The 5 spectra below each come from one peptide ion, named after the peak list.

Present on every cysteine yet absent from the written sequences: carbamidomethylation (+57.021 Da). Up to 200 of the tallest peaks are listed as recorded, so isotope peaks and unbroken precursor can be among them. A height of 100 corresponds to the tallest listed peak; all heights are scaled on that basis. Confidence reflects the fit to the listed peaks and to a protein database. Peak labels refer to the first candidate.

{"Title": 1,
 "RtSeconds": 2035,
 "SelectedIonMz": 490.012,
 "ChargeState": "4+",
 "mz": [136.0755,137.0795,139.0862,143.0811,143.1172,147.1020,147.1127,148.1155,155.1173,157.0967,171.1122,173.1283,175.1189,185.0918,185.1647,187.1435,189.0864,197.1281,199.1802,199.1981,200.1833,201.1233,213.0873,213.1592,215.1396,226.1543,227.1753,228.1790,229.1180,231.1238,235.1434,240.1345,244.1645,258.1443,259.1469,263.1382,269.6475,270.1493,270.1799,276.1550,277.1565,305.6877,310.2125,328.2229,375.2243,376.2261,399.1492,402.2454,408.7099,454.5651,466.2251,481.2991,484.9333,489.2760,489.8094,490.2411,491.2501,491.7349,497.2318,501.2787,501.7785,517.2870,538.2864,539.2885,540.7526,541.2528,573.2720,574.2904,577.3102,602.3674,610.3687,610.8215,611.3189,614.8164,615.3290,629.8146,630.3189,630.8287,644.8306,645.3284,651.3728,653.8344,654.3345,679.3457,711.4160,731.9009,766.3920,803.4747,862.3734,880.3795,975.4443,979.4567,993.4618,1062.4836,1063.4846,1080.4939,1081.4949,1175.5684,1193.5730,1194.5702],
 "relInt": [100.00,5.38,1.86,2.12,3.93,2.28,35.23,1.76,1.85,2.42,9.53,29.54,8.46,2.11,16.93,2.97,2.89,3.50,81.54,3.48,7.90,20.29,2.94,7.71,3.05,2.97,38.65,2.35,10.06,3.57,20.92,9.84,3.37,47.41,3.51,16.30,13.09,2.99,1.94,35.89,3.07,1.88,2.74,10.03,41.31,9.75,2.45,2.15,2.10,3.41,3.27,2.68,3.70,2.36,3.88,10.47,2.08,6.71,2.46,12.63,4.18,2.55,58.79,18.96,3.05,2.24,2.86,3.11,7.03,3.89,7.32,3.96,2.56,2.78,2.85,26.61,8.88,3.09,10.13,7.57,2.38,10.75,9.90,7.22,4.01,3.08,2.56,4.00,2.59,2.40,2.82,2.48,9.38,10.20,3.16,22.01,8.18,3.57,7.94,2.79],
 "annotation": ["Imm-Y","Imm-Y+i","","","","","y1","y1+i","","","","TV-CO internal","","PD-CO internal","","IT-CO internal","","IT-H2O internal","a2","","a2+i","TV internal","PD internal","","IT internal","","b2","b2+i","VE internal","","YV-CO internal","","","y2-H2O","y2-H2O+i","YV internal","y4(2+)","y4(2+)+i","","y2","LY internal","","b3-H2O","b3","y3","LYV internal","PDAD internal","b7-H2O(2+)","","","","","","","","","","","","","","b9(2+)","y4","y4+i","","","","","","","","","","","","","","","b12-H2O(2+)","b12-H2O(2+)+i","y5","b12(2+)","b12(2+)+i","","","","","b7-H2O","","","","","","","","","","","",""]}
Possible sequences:
1. IITVEKHPDADSLYVEK [0.99]
Calculated monoisotopic mass: 1956.0204 Da; Protein's organism: Homo sapiens

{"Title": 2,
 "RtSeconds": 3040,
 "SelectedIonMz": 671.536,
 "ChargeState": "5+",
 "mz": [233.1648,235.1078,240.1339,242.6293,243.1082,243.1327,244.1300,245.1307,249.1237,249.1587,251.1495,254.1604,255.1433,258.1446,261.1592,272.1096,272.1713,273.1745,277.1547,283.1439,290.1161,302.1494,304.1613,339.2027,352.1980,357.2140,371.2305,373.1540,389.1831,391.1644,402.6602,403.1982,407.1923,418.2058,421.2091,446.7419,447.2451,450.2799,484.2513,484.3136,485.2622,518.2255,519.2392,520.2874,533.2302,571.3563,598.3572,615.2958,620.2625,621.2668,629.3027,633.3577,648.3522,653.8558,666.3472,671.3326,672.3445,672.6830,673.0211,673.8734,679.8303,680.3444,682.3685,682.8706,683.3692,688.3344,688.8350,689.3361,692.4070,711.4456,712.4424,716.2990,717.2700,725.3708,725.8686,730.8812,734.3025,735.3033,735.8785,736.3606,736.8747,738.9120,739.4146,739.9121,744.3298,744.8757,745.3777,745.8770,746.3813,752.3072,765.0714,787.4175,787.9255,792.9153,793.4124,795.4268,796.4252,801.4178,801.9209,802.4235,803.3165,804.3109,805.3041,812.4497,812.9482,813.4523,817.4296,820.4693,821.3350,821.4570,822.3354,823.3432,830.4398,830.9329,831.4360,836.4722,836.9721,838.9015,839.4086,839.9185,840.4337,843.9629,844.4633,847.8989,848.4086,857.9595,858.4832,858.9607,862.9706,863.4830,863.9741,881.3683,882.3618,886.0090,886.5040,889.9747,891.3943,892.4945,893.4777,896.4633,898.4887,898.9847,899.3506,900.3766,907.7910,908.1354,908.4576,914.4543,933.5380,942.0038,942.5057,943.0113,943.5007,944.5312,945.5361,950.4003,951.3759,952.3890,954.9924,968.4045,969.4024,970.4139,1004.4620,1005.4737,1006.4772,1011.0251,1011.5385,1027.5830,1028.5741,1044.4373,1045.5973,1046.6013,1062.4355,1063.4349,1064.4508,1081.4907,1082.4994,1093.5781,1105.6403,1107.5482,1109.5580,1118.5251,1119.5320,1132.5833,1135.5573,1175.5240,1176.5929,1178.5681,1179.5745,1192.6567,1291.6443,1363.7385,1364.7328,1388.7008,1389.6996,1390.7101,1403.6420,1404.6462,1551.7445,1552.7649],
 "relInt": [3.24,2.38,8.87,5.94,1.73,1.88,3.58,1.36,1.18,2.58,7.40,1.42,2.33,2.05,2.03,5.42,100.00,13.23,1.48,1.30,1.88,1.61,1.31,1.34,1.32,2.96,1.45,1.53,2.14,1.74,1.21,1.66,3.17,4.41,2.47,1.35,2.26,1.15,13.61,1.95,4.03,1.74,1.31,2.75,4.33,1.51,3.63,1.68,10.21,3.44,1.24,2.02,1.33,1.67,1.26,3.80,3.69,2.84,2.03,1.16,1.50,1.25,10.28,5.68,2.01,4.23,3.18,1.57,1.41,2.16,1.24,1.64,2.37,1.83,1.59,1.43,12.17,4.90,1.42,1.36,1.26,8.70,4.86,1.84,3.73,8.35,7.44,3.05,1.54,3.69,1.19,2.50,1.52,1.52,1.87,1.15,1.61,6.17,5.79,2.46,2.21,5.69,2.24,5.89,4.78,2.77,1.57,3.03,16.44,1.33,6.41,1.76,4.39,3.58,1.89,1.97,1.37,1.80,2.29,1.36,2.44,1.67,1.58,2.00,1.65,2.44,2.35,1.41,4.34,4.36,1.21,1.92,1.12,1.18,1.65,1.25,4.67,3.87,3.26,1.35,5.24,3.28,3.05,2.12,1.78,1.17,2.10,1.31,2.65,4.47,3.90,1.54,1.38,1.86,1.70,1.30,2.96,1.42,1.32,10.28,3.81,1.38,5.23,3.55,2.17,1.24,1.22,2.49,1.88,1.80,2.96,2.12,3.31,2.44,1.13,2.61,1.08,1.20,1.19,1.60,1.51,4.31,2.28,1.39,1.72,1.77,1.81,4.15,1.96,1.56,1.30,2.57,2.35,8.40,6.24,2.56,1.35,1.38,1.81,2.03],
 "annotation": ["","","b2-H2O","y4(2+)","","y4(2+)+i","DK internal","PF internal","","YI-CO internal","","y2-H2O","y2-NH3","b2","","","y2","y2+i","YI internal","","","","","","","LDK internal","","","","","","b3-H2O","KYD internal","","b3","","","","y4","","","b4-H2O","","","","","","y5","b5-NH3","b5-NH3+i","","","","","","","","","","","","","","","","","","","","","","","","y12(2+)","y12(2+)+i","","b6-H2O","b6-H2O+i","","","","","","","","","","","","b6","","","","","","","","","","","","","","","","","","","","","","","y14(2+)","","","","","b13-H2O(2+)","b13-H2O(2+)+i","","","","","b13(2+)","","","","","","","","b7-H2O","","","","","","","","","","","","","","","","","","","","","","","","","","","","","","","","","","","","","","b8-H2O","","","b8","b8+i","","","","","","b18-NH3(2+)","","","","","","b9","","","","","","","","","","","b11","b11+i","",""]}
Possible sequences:
1. EKYDTDFYILDKYPLAVRPFYTMPDPR [0.90]
Calculated monoisotopic mass: 3352.6478 Da; Protein's organism: Homo sapiens

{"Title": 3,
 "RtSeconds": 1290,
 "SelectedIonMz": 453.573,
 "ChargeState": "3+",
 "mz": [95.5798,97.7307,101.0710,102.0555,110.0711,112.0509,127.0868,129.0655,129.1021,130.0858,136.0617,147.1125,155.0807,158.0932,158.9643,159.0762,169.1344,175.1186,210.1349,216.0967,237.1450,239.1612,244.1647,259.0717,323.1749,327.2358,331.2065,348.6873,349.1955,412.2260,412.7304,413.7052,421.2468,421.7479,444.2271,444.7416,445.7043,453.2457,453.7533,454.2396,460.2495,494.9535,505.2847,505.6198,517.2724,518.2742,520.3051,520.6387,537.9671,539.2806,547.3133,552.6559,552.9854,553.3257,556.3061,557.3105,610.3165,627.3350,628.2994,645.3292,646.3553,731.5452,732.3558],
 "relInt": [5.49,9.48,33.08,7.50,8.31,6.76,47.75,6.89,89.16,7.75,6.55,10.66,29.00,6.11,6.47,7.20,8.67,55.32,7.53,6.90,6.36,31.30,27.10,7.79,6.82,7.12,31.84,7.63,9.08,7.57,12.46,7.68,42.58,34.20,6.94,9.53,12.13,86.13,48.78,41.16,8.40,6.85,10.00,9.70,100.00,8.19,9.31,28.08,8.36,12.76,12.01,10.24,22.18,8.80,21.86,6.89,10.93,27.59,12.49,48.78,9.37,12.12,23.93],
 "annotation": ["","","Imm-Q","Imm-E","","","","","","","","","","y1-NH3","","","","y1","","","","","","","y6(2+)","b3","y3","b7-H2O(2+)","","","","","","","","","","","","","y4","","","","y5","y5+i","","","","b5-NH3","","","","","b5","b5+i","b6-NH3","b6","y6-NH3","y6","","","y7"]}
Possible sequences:
1. KVVDNASQGEGVR [0.99]
Calculated monoisotopic mass: 1357.6950 Da; Protein's organism: Homo sapiens

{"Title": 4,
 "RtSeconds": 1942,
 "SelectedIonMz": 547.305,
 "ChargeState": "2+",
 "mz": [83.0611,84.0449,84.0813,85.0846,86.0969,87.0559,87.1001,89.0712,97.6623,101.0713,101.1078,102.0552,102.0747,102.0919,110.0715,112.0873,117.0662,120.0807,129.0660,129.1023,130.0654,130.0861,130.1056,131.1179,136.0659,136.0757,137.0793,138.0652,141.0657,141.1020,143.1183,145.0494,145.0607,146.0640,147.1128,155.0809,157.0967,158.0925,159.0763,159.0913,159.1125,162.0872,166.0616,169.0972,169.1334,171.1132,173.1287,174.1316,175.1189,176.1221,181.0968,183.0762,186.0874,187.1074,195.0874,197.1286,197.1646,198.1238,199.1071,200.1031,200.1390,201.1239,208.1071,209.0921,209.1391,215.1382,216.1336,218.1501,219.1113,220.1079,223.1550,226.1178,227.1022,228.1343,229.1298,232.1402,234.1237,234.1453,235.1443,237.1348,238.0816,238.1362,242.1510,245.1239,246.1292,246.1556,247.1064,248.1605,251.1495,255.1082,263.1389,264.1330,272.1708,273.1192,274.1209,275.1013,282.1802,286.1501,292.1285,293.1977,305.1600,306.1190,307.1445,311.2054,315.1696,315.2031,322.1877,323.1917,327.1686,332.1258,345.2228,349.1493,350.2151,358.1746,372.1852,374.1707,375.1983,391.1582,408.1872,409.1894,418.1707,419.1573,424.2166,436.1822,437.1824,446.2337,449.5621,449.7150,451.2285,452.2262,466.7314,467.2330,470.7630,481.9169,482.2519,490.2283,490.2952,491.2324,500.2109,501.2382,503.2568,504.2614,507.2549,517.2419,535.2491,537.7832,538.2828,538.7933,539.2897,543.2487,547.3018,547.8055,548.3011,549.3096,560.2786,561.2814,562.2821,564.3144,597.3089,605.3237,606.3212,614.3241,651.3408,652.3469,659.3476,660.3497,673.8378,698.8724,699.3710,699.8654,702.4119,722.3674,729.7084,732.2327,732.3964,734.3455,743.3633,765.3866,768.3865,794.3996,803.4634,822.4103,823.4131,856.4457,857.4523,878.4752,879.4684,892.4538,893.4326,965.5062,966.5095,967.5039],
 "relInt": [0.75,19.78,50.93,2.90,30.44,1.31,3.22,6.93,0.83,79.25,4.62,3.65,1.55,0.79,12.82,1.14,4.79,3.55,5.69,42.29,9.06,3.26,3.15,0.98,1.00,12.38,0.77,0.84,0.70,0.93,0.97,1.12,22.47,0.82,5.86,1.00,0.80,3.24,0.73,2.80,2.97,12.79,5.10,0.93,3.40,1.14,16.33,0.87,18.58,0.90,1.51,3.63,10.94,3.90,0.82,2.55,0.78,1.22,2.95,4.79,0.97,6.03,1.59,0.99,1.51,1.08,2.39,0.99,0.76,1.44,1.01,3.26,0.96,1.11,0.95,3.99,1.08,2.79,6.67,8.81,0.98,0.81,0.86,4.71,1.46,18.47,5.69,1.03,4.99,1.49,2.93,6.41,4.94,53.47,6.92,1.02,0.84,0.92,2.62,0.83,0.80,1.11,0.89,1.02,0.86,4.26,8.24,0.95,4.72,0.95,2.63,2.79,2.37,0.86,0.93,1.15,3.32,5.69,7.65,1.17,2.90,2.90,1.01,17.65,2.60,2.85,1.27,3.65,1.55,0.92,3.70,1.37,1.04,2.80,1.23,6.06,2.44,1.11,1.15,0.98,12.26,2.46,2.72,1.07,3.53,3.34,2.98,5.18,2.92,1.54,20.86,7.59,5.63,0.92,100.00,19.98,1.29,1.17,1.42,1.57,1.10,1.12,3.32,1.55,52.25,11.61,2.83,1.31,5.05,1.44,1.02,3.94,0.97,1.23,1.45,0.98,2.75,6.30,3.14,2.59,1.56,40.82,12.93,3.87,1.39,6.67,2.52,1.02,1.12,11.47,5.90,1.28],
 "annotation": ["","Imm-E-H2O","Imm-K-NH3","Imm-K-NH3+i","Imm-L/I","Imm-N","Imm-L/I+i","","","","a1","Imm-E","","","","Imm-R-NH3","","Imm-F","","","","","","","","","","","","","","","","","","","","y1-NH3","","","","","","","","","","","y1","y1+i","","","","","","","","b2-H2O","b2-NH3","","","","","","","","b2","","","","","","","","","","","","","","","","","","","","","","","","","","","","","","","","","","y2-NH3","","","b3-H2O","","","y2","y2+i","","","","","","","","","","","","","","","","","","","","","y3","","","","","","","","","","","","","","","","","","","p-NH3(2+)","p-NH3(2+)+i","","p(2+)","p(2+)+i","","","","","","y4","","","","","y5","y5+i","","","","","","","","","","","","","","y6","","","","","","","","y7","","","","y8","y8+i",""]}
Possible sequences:
1. KSLNSIEFR [0.90]
Calculated monoisotopic mass: 1092.5928 Da; Protein's organism: Homo sapiens

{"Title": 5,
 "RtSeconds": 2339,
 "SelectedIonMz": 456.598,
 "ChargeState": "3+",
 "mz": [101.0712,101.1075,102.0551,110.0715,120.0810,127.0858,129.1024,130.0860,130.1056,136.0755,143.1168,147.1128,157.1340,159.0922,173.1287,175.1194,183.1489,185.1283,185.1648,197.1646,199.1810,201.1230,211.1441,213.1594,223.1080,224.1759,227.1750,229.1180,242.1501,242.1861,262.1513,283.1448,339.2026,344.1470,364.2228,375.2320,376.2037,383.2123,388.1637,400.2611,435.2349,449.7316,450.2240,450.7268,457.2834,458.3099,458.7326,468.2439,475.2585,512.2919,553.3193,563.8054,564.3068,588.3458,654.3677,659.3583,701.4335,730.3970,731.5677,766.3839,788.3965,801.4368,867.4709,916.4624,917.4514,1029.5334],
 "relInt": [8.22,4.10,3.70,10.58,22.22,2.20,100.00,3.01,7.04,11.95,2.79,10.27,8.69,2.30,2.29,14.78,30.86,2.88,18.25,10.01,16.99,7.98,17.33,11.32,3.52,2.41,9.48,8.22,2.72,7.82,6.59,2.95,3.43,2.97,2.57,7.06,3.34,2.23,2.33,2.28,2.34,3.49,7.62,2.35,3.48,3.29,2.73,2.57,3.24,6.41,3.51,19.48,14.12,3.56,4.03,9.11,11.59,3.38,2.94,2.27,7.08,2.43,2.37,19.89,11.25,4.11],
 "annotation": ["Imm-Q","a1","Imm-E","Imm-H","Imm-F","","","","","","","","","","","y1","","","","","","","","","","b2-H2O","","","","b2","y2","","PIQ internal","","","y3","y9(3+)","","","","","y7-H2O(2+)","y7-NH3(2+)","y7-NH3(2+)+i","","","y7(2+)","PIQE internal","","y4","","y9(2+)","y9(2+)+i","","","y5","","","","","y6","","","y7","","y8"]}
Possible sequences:
1. KLPIQEFHLSR [0.99]
Calculated monoisotopic mass: 1366.7721 Da; Protein's organism: Homo sapiens

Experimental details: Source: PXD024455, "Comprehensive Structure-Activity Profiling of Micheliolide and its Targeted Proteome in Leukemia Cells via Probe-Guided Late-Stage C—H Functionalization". Species: Homo sapiens. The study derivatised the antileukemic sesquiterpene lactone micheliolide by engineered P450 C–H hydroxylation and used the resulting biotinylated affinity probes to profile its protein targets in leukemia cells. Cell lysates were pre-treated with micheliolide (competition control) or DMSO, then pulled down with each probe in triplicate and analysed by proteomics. Sample conditions: strain: M9-ENL1; material: cell lysate; extract: neutravidin pull-down with biotinylated micheliolide probe. Proteolysis was carried out with trypsin. Note that the data were acquired on Q Exactive Plus with HCD fragmentation.